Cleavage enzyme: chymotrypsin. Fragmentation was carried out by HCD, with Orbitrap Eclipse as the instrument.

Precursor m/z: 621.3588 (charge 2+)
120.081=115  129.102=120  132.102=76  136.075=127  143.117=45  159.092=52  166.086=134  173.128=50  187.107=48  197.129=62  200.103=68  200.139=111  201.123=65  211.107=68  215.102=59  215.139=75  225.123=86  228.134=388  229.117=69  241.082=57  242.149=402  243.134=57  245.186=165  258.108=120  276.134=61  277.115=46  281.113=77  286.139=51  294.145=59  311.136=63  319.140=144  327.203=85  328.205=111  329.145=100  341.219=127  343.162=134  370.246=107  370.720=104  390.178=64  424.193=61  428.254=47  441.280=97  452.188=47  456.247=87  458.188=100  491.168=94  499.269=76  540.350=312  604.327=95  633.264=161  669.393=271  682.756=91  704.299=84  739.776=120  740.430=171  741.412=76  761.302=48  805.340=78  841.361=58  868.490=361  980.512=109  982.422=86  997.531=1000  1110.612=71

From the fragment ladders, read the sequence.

The precursor sits at m/z 621.3588 with charge 2+, so the neutral mass is 1240.703 Da.

b ions read from the N-terminal end; the starting point is a proton (1.007):
b ion 370.246: +369.239 = a stretch that the mass alone does not identify
b ion 441.280: +71.034 = A
b ion 540.350: +99.070 = V
b ion 669.393: +129.043 = E
b ion 740.430: +71.037 = A
b ion 868.490: +128.060 = Q
b ion 997.531: +129.041 = E
b ion 1110.612: +113.081 = L/I
The gap from the last b ion to the whole peptide (MH+, less water) is 113.09, which corresponds to L/I

That gives [gap 369.239]AVEAQELL; these steps do not settle the rest. Mass does not tell L from I, so L stands for either.

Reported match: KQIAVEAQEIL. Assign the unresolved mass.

369.239 Da is KQI, whose residues add up to 369.238.
The whole peptide comes to 1240.703 Da, against 1240.703 measured.

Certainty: 99%
Interpreted peaks: 132.102 y1 | 245.186 y2 | 311.136 internal EAQ-H2O | 329.145 internal EAQ | 370.246 b3 | 370.720 b7 2+ | 441.280 b4 | 458.188 internal EAQE | 499.269 b9 2+ | 540.350 b5 | 669.393 b6 | 740.430 b7 | 868.490 b8 | 980.512 b9-NH3 | 997.531 b9 | 1110.612 b10